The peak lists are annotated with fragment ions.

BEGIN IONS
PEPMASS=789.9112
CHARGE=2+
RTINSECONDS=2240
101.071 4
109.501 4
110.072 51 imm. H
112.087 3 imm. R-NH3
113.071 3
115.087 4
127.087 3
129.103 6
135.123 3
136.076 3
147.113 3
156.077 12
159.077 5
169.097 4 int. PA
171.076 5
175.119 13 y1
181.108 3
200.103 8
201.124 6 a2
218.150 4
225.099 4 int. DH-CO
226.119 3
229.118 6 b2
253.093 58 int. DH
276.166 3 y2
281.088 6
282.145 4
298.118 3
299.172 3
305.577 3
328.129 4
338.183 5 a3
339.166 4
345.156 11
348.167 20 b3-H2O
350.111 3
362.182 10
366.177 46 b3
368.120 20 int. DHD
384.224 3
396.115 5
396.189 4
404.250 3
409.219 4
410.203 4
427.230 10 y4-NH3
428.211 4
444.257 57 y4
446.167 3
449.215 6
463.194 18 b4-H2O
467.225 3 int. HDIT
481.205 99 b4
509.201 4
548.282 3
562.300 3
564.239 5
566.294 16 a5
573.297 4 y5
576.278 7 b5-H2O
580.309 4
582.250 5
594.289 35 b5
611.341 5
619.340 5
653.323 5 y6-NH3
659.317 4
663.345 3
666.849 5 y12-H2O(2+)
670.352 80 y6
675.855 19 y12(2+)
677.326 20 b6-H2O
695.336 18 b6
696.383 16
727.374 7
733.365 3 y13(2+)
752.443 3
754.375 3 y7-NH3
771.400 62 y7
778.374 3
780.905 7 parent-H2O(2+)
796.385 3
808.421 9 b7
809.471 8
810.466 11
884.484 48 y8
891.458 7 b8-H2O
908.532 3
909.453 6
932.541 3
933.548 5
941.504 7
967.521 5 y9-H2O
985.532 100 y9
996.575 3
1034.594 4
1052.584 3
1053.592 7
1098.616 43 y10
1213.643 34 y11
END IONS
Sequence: LDHDITLTPEPATR
Reliability: almost certain, 99%
Alternative assignments: -
PTMs: none
Chemical formula: C68H111N19O24
Precursor error: +1.8 ppm
Cleavages seen: 12 of 13
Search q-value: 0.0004
Protein: Myeloperoxidase (Mpo, P11247)
Neutral mass: 1577.808 Da
Termini: one end was not made by the enzyme
Order not fixed by the main ion series: P11-A12

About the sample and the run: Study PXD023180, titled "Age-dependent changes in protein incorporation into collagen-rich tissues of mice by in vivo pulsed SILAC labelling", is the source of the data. Sample organism: Mus musculus. The sample: treatment: pulsed SILAC heavy lysine diet. Proteins were cut into peptides with trypsin. Ions fragmented via HCD.